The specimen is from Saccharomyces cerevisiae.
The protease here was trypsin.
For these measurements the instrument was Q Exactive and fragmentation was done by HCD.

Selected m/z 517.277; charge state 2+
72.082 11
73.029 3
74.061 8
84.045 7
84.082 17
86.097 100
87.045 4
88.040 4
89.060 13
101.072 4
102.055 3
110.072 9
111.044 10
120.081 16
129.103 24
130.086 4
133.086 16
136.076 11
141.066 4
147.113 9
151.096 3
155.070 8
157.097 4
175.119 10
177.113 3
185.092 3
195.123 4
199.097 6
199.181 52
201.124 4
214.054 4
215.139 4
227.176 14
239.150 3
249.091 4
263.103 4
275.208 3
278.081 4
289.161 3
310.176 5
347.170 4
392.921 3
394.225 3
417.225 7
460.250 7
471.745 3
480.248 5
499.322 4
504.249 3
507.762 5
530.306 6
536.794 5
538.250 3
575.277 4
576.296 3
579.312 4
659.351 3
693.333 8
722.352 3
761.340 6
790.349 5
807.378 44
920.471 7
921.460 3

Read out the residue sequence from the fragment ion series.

Precursor at m/z 517.277 and 2+, hence neutral mass 1032.539 Da.

y-ion series, C-terminus onward, starting at 19.018 (water plus a proton):
y1 175.119: +156.101 = R
y2 289.161: +114.042 = N
y3 417.225: +128.064 = Q
y4 530.306: +113.081 = L/I
y5 693.333: +163.027 = M(+31.99)
y6 807.378: +114.045 = N
y7 920.471: +113.093 = L/I
Delta (MH+ - last y): 113.08 = L/I

b series, N-terminal end first, starting from the mass of a proton (1.007):
b2 227.176: +226.169 = possibly L/I + L/I
b 504.249: +277.073 = a stretch that the mass alone does not identify

Matched peptide: LLNM[Dioxidation]LQNR. Calculated mass: 1032.539 Da. The steps do not tell L from I, so the letters chosen there are not shown by the ladders.

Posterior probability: 0.90
Fragment assignments: 84.045 = Imm-Q-NH3 | 86.097 = Imm-L/I | 101.072 = Imm-Q | 175.119 = y1 | 199.181 = a2 | 227.176 = b2 | 278.081 = internal NM[Dioxidation] | 289.161 = y2 | 347.170 = y5 2+ | 417.225 = y3 | 504.249 = b4 | 530.306 = y4 | 693.333 = y5 | 790.349 = y6-NH3 | 807.378 = y6 | 920.471 = y7